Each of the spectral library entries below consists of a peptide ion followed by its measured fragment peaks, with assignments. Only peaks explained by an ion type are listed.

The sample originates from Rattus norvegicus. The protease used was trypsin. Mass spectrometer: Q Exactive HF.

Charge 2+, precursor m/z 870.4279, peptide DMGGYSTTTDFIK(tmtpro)
1) 120.081 / 43 <imm. F>
2) 136.076 / 345 <imm. Y>
3) 219.080 / 146 <a2>
4) 246.091 / 44 <internal MGG>
5) 247.075 / 95 <b2>
6) 251.103 / 46 <internal YS>
7) 278.113 / 50 <internal GGY>
8) 304.096 / 94 <b3>
9) 305.214 / 74 <whole tag>
10) 308.124 / 26 <internal GYS>
11) 361.118 / 246 <b4>
12) 365.145 / 48 <internal GGYS>
13) 419.179 / 26 <internal TTTD>
14) 451.320 / 1000 <y1>
15) 496.186 / 152 <a5>
16) 524.181 / 82 <b5>
17) 564.404 / 524 <y2>
18) 593.202 / 33 <b6-18>
19) 611.213 / 40 <b6>
20) 694.250 / 25 <b7-18>
21) 711.473 / 543 <y3>
22) 826.499 / 427 <y4>
23) 909.536 / 39 <y5-18>
24) 927.547 / 471 <y5>
25) 1010.585 / 35 <y6-18>
26) 1028.594 / 375 <y6>
27) 1111.631 / 29 <y7-18>
28) 1129.642 / 215 <y7>
29) 1198.664 / 37 <y8-18>
30) 1216.675 / 269 <y8>
How sure: very high

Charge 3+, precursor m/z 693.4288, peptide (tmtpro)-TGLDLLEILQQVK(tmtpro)
1) 199.180 / 38 <internal LL-28>
2) 227.175 / 32 <internal LL>
3) 228.134 / 53 <internal QV>
4) 242.150 / 66 <internal LQ>
5) 243.134 / 99 <internal LE>
6) 257.124 / 43 <internal QQ>
7) 305.214 / 134 <whole tag>
8) 451.320 / 1000 <y1>
9) 463.283 / 34 <b2>
10) 548.377 / 46 <a3>
11) 550.388 / 324 <y2>
12) 576.369 / 54 <b3>
13) 661.419 / 80 <y3-17>
14) 678.447 / 177 <y3>
15) 691.395 / 466 <b4>
16) 788.494 / 54 <y4-18>
17) 789.479 / 134 <y4-17>
18) 804.478 / 812 <b5>
19) 806.505 / 127 <y4>
20) 917.562 / 391 <b6>
21) 919.588 / 70 <y5>
22) 1046.605 / 619 <b7>
23) 1159.689 / 129 <b8>
24) 1272.769 / 39 <b9>
How sure: very high